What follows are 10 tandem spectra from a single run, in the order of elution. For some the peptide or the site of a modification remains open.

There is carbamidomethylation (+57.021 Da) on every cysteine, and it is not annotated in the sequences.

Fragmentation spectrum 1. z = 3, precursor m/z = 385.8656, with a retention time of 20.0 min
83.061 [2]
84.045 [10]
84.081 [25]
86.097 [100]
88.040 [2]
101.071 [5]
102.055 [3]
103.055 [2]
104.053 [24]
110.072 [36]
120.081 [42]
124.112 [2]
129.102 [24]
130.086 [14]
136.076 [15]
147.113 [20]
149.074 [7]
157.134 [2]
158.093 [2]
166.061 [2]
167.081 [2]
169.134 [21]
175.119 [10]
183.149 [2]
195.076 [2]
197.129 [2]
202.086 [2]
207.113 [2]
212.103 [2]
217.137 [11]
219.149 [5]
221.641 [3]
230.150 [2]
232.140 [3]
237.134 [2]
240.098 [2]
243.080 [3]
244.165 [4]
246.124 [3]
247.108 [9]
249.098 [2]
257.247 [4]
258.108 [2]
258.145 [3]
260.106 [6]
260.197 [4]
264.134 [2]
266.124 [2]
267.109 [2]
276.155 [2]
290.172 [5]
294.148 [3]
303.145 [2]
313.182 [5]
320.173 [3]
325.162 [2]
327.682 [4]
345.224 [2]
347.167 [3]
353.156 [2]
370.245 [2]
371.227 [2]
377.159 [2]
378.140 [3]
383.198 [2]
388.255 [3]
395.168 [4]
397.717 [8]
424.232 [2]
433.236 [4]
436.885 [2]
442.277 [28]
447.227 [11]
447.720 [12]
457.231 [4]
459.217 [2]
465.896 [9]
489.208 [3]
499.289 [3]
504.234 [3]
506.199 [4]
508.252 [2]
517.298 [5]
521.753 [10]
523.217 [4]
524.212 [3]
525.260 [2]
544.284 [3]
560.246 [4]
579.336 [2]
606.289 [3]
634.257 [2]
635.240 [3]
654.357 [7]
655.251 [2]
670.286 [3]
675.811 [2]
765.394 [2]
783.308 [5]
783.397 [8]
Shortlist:
- IMQEHEQIK 99%
Modifications: none
Intensity explained: 55%
Backbone bonds with an ion: 7 of 8
Protein: Eukaryotic translation initiation factor 3 subunit A (EIF3A, A0A671XTV4)
Measured neutral mass: 1154.575 Da
Peak assignments:
- imm E-18, 84.045
- imm K-17, 84.081
- imm L/I, 86.097
- imm Q, 101.071
- imm E, 102.055
- imm M, 104.053
- imm H, 110.072
- y1-18, 129.102
- y1-17, 130.086
- y1, 147.113
- a2, 217.137
- QE-18 internal, 240.098
- EH-18 internal, 249.098
- QE internal, 258.108
- MQ internal, 260.106
- y2, 260.197
- EH internal, 267.109
- y5^2, 327.682
- y3-18, 370.245
- y3-17, 371.227
- QEH-18 internal, 377.159
- y6-18^2, 383.198
- y3, 388.255
- QEH internal, 395.168
- y7-18^2, 447.227
- y7-17^2, 447.720
- y4-18, 499.289
- HEQI internal, 508.252
- y4, 517.298
- y8^2, 521.753
- QEHE internal, 524.212
- y5, 654.357
- y6-18, 765.394
- y6, 783.397

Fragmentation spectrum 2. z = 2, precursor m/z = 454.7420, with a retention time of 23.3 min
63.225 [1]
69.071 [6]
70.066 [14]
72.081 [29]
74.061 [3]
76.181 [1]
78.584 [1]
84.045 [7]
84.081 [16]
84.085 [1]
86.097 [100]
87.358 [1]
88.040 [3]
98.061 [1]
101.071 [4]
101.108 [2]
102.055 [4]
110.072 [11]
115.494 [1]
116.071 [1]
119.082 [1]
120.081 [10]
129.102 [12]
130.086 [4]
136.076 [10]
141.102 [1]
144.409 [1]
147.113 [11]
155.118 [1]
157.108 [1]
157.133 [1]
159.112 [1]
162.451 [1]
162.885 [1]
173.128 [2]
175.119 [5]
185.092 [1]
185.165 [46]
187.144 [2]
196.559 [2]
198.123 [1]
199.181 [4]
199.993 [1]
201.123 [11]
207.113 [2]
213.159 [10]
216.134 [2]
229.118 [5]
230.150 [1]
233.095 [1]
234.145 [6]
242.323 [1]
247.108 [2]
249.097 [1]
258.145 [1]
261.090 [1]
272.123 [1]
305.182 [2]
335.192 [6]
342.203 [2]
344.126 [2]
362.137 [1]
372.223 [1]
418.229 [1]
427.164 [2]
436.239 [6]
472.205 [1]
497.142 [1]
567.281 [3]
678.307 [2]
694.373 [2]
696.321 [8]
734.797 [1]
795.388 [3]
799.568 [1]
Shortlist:
- IVEMTTSK 99%
Modifications: none
Intensity explained: 72%
Backbone bonds with an ion: 7 of 7
Protein: Eukaryotic translation initiation factor 5A (eif5a2, A0A671YVD4)
Measured neutral mass: 907.469 Da
Peak assignments:
- imm V, 72.081
- imm T, 74.061
- imm E-18, 84.045
- imm K-17, 84.081
- imm L/I, 86.097
- imm K, 101.108
- imm E, 102.055
- y1-18, 129.102
- y1-17, 130.086
- y1, 147.113
- a2, 185.165
- VE-28 internal, 201.123
- b2, 213.159
- y2-18, 216.134
- VE internal, 229.118
- MT internal, 233.095
- y2, 234.145
- EM internal, 261.090
- y3, 335.192
- b3, 342.203
- EMT-18 internal, 344.126
- EMT internal, 362.137
- y4-18, 418.229
- y4, 436.239
- y5, 567.281
- y6-18, 678.307
- y6, 696.321
- y7, 795.388

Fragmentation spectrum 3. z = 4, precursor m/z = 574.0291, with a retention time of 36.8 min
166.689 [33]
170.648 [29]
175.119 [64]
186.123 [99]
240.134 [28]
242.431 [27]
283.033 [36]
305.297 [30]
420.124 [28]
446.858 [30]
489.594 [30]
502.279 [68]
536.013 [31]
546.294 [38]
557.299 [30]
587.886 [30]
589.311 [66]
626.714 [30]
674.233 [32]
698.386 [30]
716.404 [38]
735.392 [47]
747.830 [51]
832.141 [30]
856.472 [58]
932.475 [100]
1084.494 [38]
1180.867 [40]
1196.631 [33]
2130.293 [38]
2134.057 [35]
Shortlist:
- AASTRPQDEQHSEGPLSPVMR 90%
Modifications: none
Intensity explained: 27%
Backbone bonds with an ion: 6 of 20
Protein: Triokinase/FMN cyclase (TKFC, A0A671VJH6)
Measured neutral mass: 2292.087 Da
Peak assignments:
- y1, 175.119
- y4, 502.279
- y5, 589.311
- b14^2, 747.830
- y8, 856.472
- b10, 1084.494

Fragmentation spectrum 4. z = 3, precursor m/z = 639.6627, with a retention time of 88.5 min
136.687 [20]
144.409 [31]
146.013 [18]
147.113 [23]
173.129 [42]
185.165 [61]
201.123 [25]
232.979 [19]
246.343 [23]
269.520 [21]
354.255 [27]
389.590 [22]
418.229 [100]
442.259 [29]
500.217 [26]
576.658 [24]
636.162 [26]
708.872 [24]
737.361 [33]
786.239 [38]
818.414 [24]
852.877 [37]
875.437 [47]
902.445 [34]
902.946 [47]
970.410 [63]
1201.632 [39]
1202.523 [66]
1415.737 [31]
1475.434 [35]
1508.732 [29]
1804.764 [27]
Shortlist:
- ISSDVDVNLVWRDPSSK 90%
Modifications: none
Intensity explained: 38%
Backbone bonds with an ion: 7 of 16
Protein: Microsomal triglyceride transfer protein (MTTP, A0A671WSL7)
Measured neutral mass: 1915.966 Da
Peak assignments:
- y1, 147.113
- a2, 173.129
- b2, 201.123
- y4, 418.229
- VWR internal, 442.259
- y7, 875.437
- y16^2, 902.445
- y16^2 iso1, 902.946
- y10, 1201.632
- y12, 1415.737

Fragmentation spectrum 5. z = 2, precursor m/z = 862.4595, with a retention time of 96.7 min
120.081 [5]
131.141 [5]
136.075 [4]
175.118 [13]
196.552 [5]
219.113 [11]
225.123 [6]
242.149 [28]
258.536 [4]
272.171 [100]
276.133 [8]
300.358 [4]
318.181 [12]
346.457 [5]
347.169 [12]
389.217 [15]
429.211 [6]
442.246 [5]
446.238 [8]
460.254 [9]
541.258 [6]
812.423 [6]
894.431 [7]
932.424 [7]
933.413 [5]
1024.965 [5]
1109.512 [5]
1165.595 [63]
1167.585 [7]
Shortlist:
- IQFAVPANAPTNLDPR 90%
Modifications: none
Intensity explained: 82%
Backbone bonds with an ion: 7 of 15
Protein: Protein phosphatase 1 regulatory subunit 1B (PPP1R1B, A0A671XFV1)
Measured neutral mass: 1722.904 Da
Peak assignments:
- imm F, 120.081
- y1, 175.118
- FA internal, 219.113
- b2-17, 225.123
- b2, 242.149
- y2, 272.171
- QF internal, 276.133
- FAV internal, 318.181
- QFA internal, 347.169
- b3, 389.217
- b4-18, 442.246
- QFAV internal, 446.238
- b4, 460.254
- PTNLD internal, 541.258
- y7, 812.423
- y11, 1165.595

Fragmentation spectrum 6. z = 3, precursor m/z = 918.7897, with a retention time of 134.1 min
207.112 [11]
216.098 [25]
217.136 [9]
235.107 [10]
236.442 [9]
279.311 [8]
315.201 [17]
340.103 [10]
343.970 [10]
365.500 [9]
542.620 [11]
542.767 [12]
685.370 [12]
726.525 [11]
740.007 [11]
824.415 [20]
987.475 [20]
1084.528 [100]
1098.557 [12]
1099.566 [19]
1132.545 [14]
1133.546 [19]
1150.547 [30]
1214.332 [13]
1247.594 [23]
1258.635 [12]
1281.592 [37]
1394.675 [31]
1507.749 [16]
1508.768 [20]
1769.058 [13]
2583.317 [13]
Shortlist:
- SFISIHSYSQMLLYPYGYTSTPAK 90%
Modifications: none
Intensity explained: 68%
Backbone bonds with an ion: 10 of 23
Protein: Carboxypeptidase A1 (CPA1, A0A671V097)
Measured neutral mass: 2753.347 Da
Peak assignments:
- a2, 207.112
- SQ internal, 216.098
- b2, 235.107
- y3, 315.201
- y10^2, 542.767
- b6, 685.370
- y8, 824.415
- y9, 987.475
- y10, 1084.528
- b10-18, 1132.545
- b10-18 iso1, 1133.546
- b10, 1150.547
- y11, 1247.594
- b11, 1281.592
- b12, 1394.675
- b13, 1507.749

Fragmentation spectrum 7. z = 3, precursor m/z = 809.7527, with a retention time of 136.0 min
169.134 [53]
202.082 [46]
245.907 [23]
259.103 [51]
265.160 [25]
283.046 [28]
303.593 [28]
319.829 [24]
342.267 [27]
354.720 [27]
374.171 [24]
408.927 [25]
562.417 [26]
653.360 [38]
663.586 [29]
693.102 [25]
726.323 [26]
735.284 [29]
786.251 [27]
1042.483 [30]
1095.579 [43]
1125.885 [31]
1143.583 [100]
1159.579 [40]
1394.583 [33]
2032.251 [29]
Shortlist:
- NSGMPSGAVAVAILPVTLDTPM[+15.9949]NR 55%
- NSGM[+15.9949]PSGAVAVAILPVTLDTPMNR 5%
- something else 40%
The site of the modification is ambiguous.
Measured neutral mass: 2426.236 Da
Peak assignments (top candidate):
- b2, 202.082
- b3, 259.103
- b12, 1042.483
- y10-64, 1095.579
- y10, 1159.579

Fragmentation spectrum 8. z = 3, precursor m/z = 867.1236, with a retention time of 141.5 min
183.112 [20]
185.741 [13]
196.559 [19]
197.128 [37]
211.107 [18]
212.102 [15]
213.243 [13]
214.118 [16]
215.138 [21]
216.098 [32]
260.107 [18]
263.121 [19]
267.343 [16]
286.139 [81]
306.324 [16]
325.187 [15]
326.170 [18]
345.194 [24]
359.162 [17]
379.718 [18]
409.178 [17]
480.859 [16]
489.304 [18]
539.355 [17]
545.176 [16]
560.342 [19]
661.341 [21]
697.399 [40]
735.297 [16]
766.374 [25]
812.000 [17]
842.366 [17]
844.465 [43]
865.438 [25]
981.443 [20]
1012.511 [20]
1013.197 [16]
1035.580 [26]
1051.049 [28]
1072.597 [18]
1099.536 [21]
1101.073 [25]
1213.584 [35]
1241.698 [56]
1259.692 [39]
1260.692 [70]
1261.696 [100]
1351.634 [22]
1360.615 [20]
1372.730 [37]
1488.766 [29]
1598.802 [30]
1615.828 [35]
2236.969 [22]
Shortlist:
- GVEITGLSQVQDMGLQVFHAGTALK 90%
Modifications: none
Intensity explained: 27%
Backbone bonds with an ion: 9 of 24
Protein: Trifunctional purine biosynthetic protein adenosine-3 (GART, A0A671XRT1)
Measured neutral mass: 2598.349 Da
Peak assignments:
- b3, 286.139
- y5, 489.304
- y6, 560.342
- y7, 697.399
- y8, 844.465
- y21^2, 1101.073
- y12, 1241.698
- y13, 1372.730
- y15-17, 1598.802
- y15, 1615.828
Probable second peptide in the scan: AMGIM[+15.9949]NSFVSDIFER (2+, m/z 866.91): b3 260.107, y6 766.374, y7 865.438, y8 1012.511, y9 1099.536, y10 1213.584, y11 1360.615

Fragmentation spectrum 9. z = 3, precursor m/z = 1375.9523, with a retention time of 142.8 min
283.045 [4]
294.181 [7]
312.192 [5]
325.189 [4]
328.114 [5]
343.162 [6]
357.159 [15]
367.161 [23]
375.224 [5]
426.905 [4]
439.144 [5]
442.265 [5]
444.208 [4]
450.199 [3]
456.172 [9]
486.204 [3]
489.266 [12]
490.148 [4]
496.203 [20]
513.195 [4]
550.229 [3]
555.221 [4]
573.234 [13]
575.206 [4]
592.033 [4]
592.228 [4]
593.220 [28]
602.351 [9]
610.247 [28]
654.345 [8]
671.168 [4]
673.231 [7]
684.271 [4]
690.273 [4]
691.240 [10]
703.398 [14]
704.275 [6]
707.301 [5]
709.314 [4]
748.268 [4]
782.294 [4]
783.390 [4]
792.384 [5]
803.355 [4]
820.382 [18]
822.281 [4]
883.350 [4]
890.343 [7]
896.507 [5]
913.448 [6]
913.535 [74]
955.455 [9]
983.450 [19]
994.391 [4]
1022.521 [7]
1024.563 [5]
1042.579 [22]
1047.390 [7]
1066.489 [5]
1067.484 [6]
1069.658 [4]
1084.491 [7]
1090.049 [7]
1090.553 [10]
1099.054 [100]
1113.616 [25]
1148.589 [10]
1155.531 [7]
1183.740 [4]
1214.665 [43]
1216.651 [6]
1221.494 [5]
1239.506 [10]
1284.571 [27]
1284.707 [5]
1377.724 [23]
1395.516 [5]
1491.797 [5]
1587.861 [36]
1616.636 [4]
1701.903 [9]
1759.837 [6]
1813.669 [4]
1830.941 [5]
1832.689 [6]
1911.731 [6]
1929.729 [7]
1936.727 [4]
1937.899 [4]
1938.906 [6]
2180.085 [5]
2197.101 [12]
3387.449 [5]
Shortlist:
- ESSEEEPMQTDMGESYVPGPDENPLYTAEPLTLNDLK 90%
Modifications: none
Intensity explained: 65%
Backbone bonds with an ion: 16 of 36
Protein: protein O-GlcNAcase (ogal, A0A671TJV9)
Measured neutral mass: 4124.835 Da
Peak assignments:
- PLT-18 internal, 294.181
- PLT internal, 312.192
- NPL internal, 325.189
- LND internal, 343.162
- PMQ internal, 357.159
- PGPD internal, 367.161
- y3, 375.224
- LTLN internal, 442.265
- TLND internal, 444.208
- PDEN internal, 456.172
- EPMQ internal, 486.204
- y4, 489.266
- PGPDE internal, 496.203
- PMQTD internal, 573.234
- y5, 602.351
- PGPDEN internal, 610.247
- PLTLND internal, 654.345
- b6-18, 673.231
- b6, 691.240
- y6, 703.398
- PMQTDM internal, 704.275
- y8-17, 896.507
- y8, 913.535
- y9-18, 1024.563
- y9, 1042.579
- b9, 1047.390
- y20-18^2, 1090.049
- y20-18^2 iso1, 1090.553
- y20^2, 1099.054
- y10, 1113.616
- y21^2, 1148.589
- y11, 1214.665
- y12, 1377.724
- y14, 1587.861
- y15, 1701.903
- y16, 1830.941
- b17-18, 1911.731
- b17, 1929.729
- y20-17, 2180.085
- y20, 2197.101

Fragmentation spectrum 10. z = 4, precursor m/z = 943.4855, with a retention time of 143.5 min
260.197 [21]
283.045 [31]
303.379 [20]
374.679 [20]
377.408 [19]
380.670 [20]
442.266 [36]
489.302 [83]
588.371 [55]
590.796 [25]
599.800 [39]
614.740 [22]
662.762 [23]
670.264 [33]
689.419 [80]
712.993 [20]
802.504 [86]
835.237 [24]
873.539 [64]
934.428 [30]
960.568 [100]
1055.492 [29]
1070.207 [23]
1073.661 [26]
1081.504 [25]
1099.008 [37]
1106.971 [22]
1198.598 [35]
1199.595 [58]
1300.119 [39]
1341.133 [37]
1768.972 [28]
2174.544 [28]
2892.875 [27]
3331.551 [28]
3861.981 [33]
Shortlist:
- KKEPVGEDESVPEEAENLESLSAETLSALTVTQIK 90%
Modifications: none
Intensity explained: 59%
Backbone bonds with an ion: 12 of 34
Protein: Serine--tRNA ligase, cytoplasmic (SARS1, A0A671UBC4)
Measured neutral mass: 3769.913 Da
Peak assignments:
- y2, 260.197
- VTQI internal, 442.266
- y4, 489.302
- y5, 588.371
- b11-18^2, 590.796
- b11^2, 599.800
- PEEAEN internal, 670.264
- y6, 689.419
- y7, 802.504
- y8, 873.539
- b17^2, 934.428
- y9, 960.568
- b19^2, 1055.492
- y10, 1073.661
- b20^2, 1099.008
- b11, 1198.598

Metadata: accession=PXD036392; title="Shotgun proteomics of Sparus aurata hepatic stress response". Species of origin: Sparus aurata. Peptides were generated by digestion with trypsin. Acquisition was done on Q Exactive.